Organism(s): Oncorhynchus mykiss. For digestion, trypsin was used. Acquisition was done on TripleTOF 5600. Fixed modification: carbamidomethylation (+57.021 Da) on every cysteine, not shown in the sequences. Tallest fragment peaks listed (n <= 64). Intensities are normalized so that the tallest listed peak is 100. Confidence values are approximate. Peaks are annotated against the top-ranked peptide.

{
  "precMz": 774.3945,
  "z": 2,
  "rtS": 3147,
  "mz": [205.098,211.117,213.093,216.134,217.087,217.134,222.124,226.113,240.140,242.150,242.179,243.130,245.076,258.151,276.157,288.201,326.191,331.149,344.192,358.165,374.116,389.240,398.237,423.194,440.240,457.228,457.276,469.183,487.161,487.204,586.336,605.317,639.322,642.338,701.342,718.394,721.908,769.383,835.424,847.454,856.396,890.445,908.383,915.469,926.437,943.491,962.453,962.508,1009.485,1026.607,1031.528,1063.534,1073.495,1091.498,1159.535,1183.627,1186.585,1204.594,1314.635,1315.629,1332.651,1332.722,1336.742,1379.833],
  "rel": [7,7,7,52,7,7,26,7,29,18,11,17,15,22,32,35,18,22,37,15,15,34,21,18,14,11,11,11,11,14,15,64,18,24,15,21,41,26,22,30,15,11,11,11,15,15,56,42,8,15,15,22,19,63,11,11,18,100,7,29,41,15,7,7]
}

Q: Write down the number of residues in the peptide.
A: Length: 13 residues.

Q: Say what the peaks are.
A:
y2	276.157
y3	389.240
y5	605.317
y6	718.394
y7	847.454
y8	962.453
y9	1091.498
y10	1204.594
y11	1332.651
b2	216.134
b3	344.192
b4	457.276
b6	701.342
b8	943.491
b10	1159.535
y9-H2O	1073.495
y10-H2O	1186.585
y11-H2O	1314.635
y11-NH3	1315.629
b8-NH3	926.437
internal QL	242.150
internal ED	245.076
internal LEDE	487.204

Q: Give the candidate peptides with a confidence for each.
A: SKQLEDEISELEK 99%

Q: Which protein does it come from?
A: Tropomyosin 1 (LOC110520934, A0A8K9WSP7), residues 60 to 72 (other genes whose proteins hold it: 3).